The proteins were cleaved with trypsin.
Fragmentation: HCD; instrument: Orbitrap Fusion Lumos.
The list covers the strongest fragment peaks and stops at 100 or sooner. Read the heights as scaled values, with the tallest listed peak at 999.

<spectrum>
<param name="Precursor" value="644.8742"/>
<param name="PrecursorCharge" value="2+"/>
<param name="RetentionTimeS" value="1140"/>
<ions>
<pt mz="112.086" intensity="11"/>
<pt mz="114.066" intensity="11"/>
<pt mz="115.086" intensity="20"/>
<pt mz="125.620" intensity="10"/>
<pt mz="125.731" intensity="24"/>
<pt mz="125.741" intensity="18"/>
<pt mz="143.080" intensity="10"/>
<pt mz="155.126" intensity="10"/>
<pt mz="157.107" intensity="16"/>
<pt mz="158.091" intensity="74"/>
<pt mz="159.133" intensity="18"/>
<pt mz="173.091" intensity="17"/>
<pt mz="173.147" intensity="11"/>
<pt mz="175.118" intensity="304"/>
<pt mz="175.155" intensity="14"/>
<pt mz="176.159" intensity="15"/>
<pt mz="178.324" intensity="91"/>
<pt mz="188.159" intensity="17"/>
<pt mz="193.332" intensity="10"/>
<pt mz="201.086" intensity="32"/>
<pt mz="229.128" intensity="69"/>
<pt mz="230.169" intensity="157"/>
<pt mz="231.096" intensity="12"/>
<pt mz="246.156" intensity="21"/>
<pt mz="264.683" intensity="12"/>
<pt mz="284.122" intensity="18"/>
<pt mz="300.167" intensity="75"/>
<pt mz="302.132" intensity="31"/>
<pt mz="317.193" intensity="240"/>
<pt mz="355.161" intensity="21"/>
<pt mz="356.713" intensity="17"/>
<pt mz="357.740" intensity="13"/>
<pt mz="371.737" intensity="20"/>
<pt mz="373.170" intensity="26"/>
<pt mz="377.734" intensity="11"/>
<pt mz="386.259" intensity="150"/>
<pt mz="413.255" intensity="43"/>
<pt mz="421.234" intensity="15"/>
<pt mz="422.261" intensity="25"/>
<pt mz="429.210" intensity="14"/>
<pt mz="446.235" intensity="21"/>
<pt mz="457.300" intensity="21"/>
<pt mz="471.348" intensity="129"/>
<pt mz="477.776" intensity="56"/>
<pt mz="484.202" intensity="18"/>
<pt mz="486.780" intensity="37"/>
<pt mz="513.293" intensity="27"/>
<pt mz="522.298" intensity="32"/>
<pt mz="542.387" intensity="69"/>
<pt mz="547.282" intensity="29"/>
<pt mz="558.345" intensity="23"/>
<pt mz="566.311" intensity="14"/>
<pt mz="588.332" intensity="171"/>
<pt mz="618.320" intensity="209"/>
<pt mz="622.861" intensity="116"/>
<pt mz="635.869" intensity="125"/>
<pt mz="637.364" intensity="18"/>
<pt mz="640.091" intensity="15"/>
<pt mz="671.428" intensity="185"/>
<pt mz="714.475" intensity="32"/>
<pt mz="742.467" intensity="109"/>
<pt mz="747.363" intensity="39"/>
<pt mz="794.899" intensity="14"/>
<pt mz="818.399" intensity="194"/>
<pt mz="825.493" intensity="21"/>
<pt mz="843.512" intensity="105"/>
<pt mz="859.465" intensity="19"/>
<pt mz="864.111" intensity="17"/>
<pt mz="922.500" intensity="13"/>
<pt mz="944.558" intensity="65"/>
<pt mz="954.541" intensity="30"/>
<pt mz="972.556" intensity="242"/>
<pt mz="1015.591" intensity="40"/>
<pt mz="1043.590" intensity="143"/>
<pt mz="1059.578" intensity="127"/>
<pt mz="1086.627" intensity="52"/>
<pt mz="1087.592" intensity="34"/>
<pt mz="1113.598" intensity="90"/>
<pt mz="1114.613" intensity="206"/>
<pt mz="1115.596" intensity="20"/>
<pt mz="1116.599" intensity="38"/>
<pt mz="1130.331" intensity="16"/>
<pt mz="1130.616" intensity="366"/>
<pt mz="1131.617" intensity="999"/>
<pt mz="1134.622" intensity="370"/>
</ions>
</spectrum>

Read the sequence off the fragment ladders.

The precursor m/z of 644.8742 at charge 2+ translates to a neutral mass of 1287.734 Da.

Reading from the C-terminal end, the y series starts at water plus a proton (19.018):
y1 175.118: +156.100 = R
y2 246.156: +71.038 = A
y3 317.193: +71.037 = A
y4 446.235: +129.042 = E
y5 547.282: +101.047 = T
y6 618.320: +71.038 = A
y7 747.363: +129.043 = E
y8 818.399: +71.036 = A
Subtracting the last y ion from MH+: 470.34 = a gap, perhaps K(+229.16) + L/I

The b ions, taken from the N-terminus, build up from a proton (1.007):
b2 471.348: +470.341 = a gap, perhaps K(+229.16) + L/I
b3 542.387: +71.039 = A
b4 671.428: +129.041 = E
b5 742.467: +71.039 = A
b6 843.512: +101.045 = T
b7 972.556: +129.044 = E
b8 1043.590: +71.034 = A
Delta mass, final b ion to full peptide (MH+ minus water): 227.14 = a gap, perhaps A + R, or L/I + N, or Q + V

So far the sequence reads [gap 470.341]AEATEAAR, with masses in place of the unread parts.

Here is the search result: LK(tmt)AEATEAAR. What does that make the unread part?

LK(tmt) weighs 470.342, for the gap of 470.341.
Calculated mass 1287.735 Da; observed 1287.734 Da.

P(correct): 99%
Explained peaks: 112.09: imm R-NH3, 115.09: internal-AA-CO, 143.08: internal-AA, 157.11: y1-H2O, 158.09: y1-NH3, 173.09: internal-AT, 175.12: y1, 201.09: internal-AE, 229.13: y2-NH3, 230.17: tag ion, 231.10: internal-TE, 246.16: y2, 284.12: internal-EAT-H2O, 300.17: y3-NH3, 302.13: internal-EAT, 317.19: y3, 371.74: b5++, 373.17: internal-AEAT, 413.26: b6-H2O++, 422.26: b6++, 429.21: y4-NH3, 446.24: y4, 471.35: b2, 477.78: b7-H2O++, 486.78: b7++, 513.29: b8-H2O++, 522.30: b8++, 542.39: b3, 547.28: y5, 558.35: internal-K(tmt)AE, 588.33: y9++, 618.32: y6, 635.87: precursor-H2O++, 671.43: b4, 714.48: a5, 742.47: b5, 747.36: y7, 818.40: y8, 843.51: b6, 944.56: a7, 954.54: b7-H2O, 972.56: b7, 1015.59: a8, 1043.59: b8